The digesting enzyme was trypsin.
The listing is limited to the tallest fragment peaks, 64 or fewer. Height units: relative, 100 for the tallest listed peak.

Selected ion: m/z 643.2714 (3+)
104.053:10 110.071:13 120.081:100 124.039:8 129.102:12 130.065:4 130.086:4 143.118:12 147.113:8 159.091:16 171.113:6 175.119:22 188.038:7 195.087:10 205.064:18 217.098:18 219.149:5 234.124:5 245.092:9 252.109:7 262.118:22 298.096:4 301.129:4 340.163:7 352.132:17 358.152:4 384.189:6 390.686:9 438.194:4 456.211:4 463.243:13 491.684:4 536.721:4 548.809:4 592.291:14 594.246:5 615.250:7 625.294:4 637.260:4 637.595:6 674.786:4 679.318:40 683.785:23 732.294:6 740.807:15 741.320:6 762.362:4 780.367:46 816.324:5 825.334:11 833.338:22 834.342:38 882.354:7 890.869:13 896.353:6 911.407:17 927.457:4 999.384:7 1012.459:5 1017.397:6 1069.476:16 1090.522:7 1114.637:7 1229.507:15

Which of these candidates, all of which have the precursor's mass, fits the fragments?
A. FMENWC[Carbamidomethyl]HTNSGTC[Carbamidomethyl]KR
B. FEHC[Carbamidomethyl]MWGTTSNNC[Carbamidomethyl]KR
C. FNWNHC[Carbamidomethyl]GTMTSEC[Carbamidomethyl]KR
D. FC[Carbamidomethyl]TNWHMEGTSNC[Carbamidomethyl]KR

FNWNHC[Carbamidomethyl]GTMTSEC[Carbamidomethyl]KR, labeled C. Count of matched b and y ions: 4 for A, 3 for B, 17 for C and 3 for D.

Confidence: very strong, 99%
Interpreted peaks: 104.053 [immonium M], 110.071 [immonium H], 120.081 [immonium F], 159.091 [immonium W], 175.119 [y(1)], 234.124 [a(2)], 245.092 [b(2)-NH3], 252.109 [int NH], 262.118 [b(2)], 298.096 [int HC[Carbamidomethyl]], 301.129 [int NW], 340.163 [y(5)++], 390.686 [y(6)++], 456.211 [y(7)++], 463.243 [y(3)], 592.291 [y(4)], 594.246 [y(14)+++], 637.595 [precursor-NH3+++], 674.786 [y(11)-H2O++], 679.318 [y(5)], 683.785 [y(11)++], 732.294 [y(12)-NH3++], 740.807 [y(12)++], 762.362 [y(6)-H2O], 780.367 [y(6)], 825.334 [y(13)-NH3++], 882.354 [y(14)-NH3++], 890.869 [y(14)++], 911.407 [y(7)], 999.384 [b(8)-H2O], 1012.459 [y(8)], 1017.397 [b(8)], 1069.476 [y(9)], 1229.507 [y(10)]